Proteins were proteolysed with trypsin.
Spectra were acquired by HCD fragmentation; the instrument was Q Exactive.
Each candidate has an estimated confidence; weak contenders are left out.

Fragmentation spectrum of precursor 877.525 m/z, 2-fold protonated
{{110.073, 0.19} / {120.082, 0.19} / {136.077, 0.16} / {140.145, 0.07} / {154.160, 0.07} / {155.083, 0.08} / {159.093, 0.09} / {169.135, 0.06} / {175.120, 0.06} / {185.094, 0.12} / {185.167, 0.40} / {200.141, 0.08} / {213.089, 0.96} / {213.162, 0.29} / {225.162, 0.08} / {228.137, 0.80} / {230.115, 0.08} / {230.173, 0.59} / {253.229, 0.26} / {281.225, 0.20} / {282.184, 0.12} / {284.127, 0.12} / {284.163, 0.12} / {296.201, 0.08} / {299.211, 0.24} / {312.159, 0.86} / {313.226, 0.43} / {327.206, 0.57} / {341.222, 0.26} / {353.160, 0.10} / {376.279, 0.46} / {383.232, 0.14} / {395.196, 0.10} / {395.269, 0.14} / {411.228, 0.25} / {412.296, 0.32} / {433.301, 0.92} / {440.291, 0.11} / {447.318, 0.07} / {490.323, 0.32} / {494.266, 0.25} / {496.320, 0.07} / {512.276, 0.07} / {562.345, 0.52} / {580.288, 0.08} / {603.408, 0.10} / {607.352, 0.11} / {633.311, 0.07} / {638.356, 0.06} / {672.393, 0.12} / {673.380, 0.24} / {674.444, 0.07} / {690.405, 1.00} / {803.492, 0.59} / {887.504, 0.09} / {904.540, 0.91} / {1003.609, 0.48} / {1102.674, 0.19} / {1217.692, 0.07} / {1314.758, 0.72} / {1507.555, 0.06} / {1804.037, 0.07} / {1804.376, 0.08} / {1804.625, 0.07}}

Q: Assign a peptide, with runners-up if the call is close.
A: VLGGLPDVVTIQEGK[TMT6plex]
Assignment confidence: confident, 99%

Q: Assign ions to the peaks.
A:
185.094,int PD-CO
185.167,a2
213.089,int PD
213.162,b2
228.137,int LGG
230.173,tag ion
299.211,a4
312.159,int PDV
327.206,b4
341.222,int LGGL
376.279,y1
411.228,int PDVV
412.296,a5
433.301,y2
440.291,b5
512.276,int PDVVT
562.345,y3
672.393,y4-H2O
673.380,y4-NH3
690.405,y4
803.492,y5
887.504,y6-NH3
904.540,y6
1003.609,y7
1102.674,y8
1314.758,y10

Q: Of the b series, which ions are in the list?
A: b2, b4 and b5.

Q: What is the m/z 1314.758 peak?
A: The ion y10 accounts for m/z 1314.758: the last 10 residues (PDVVTIQEGK), charge 1+.